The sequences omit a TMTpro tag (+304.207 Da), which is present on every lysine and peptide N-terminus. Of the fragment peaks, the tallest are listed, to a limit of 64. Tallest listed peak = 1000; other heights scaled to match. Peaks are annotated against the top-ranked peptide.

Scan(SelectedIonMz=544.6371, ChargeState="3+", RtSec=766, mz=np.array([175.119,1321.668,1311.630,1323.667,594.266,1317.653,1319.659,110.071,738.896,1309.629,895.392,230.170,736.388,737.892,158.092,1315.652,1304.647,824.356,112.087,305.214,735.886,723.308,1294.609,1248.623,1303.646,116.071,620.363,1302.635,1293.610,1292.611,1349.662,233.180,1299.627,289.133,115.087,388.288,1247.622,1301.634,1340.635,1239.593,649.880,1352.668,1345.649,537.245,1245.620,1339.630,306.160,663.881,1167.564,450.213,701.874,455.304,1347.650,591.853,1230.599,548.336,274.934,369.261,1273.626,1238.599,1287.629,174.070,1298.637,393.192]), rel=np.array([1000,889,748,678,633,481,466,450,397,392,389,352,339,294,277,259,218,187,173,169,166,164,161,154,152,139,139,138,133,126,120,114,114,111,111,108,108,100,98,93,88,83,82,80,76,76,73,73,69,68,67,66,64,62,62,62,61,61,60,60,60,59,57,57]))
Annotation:
y1 175.12
y2 306.16
y3 393.19
y4 450.21
y5 537.25
y6 594.27
y7 723.31
y8 824.36
y9 895.39
b1++ 369.26
b3++ 455.30
b5++ 548.34
b6++ 591.85
b7++ 620.36
b8++ 663.88
y1-NH3 158.09
y2-NH3 289.13
R-NH3 immonium 112.09
whole tag 305.21
Candidates:
* KATEGSGSMR	99%
Molecular formula: C55[13C]14H120N16[15N]4O22S
Theoretical neutral mass: 1630.8958 Da
Intensity explained: 30%
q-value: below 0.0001

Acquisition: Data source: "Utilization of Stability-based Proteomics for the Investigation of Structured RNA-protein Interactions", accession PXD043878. This sample is of Homo sapiens origin. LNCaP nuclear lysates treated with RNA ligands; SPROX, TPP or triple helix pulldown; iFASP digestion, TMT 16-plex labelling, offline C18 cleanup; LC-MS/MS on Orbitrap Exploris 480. Recorded for this sample: strain: LNCaP; material: nuclear lysate. Digestion of the proteins employed trypsin. Which instrument and fragmentation? Orbitrap Exploris 480 and HCD.